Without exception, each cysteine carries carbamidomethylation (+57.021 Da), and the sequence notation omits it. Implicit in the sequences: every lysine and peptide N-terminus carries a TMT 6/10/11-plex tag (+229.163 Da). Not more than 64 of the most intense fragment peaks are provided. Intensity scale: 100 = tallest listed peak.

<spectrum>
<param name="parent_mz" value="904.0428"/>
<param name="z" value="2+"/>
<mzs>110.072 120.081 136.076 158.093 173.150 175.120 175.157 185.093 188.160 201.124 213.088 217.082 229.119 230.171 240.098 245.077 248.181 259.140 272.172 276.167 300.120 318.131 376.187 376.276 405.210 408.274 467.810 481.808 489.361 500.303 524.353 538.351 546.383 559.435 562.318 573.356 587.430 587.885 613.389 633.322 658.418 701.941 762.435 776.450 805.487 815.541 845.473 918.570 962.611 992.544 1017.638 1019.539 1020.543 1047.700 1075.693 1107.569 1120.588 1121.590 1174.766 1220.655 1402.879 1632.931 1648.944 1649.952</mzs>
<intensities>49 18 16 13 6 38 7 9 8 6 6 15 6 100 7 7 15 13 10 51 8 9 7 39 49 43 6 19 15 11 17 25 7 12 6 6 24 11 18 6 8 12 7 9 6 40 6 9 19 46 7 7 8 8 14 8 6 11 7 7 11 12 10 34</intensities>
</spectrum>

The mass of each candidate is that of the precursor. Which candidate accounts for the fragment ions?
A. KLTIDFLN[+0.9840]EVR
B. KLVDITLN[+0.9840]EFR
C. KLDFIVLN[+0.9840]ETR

Answer: C, KLDFIVLN[+0.9840]ETR.

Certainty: 99%
Fragment annotation:
  175.120 y1
  276.167 y2
  405.210 y3
  633.322 y5
  845.473 y7
  992.544 y8
  1107.569 y9
  1220.655 y10
  587.430 b1
  815.541 b3
  962.611 b4
  1075.693 b5
  538.351 b5++
  1174.766 b6
  587.885 b6++
  1402.879 b8
  701.941 b8++
  158.093 y1-NH3
  259.140 y2-NH3
  559.435 a1
  1047.700 a5
  201.124 internal LD-CO
  217.082 internal N[+0.9840]E-CO
  229.119 internal LD
  245.077 internal N[+0.9840]E
  376.187 internal LDF
  120.081 imm F
  230.171 whole tag